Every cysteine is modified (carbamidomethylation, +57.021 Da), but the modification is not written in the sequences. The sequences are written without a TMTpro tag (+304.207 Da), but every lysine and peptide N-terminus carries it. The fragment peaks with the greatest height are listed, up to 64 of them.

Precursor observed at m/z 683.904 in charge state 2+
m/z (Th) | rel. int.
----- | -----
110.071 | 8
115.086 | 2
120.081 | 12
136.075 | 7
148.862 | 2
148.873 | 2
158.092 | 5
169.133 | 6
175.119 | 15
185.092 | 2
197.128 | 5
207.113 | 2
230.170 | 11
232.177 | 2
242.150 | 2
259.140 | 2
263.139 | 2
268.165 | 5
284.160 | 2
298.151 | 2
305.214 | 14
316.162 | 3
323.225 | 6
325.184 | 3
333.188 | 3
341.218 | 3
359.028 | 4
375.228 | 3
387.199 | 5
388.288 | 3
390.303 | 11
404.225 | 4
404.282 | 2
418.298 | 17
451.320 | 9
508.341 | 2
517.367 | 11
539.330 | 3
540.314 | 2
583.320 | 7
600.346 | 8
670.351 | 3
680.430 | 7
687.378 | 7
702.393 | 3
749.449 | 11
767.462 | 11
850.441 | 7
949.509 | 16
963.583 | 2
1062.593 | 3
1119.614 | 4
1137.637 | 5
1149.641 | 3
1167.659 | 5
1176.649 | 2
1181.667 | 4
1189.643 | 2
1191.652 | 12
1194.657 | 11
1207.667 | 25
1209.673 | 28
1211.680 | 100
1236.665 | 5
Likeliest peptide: IVYSPVAGTR [99%]
PTMs: only the fixed ones; Theoretical neutral mass: 1365.7941 Da; Share of listed intensity explained: 38%; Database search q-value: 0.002; Source protein: Collagen alpha-1(XII) chain (Col12a1, Q60847); Residues: 1968-1977; Order not fixed by the main ion series: P5-V6, G8-T9
Peak assignments: Imm-Y = 136.075 | y1-NH3+ = 158.092 | y1+ = 175.119 | y2-NH3+ = 259.140 | int PVA = 268.165 | int SPV = 284.160 | cleaved tag = 305.214 | y3-NH3+ = 316.162 | int PVAG = 325.184 | y3+ = 333.188 | y4-NH3+ = 387.199 | a1+ = 390.303 | y4+ = 404.225 | b1+ = 418.298 | b2+ = 517.367 | y6-NH3+ = 583.320 | y6+ = 600.346 | y7-NH3+ = 670.351 | b3+ = 680.430 | y7+ = 687.378 | b4-H2O+ = 749.449 | b4+ = 767.462 | y8+ = 850.441 | y9+ = 949.509 | b6+ = 963.583

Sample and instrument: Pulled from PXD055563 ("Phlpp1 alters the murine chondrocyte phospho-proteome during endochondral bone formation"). The sample comes from Mus musculus. The sample: material: chondrocytes; extract: total protein (unenriched); fraction: 01. The protease here was trypsin. MS/MS acquired on Orbitrap Fusion Lumos.